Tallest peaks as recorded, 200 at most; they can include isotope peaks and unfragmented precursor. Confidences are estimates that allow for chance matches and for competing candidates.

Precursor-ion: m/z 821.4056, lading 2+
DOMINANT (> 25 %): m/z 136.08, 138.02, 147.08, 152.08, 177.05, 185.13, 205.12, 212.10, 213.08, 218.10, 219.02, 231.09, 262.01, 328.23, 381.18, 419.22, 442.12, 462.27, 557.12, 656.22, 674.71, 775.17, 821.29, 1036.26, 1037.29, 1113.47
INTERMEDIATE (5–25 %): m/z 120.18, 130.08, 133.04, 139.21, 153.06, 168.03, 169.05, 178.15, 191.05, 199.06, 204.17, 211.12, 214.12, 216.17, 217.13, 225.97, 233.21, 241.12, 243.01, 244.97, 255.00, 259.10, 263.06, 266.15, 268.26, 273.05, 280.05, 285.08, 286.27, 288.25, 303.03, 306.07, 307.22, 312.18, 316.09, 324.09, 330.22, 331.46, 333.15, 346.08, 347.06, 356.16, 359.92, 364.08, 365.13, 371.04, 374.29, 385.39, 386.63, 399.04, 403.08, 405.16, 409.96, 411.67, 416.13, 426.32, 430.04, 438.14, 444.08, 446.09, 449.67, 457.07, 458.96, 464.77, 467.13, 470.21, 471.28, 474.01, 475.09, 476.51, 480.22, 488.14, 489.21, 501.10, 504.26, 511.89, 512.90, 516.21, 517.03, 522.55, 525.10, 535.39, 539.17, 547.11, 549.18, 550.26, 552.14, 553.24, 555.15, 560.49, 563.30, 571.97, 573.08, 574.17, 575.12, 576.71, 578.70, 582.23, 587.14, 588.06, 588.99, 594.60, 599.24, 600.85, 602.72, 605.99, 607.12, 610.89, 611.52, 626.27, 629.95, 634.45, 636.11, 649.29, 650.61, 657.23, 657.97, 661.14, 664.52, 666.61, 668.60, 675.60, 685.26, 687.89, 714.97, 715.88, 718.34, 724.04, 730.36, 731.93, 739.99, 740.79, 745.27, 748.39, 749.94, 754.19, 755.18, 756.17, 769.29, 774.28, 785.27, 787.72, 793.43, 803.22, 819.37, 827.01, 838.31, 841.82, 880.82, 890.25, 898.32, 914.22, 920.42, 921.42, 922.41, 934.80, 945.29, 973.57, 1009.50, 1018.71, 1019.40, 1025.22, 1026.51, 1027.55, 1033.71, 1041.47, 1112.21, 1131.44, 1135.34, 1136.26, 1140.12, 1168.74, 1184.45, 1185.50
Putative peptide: unassigned
Precursor neutral mass: 1640.797 Da

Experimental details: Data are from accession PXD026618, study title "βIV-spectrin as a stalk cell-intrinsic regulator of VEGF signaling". Organism: Mus musculus. Sample conditions: material: endothelial cells; extract: phosphopeptide enrichment, Fe-NTA. The spectra were recorded on Orbitrap Fusion Lumos. Fragments were measured at unit resolution, so match them within 0.5 m/z.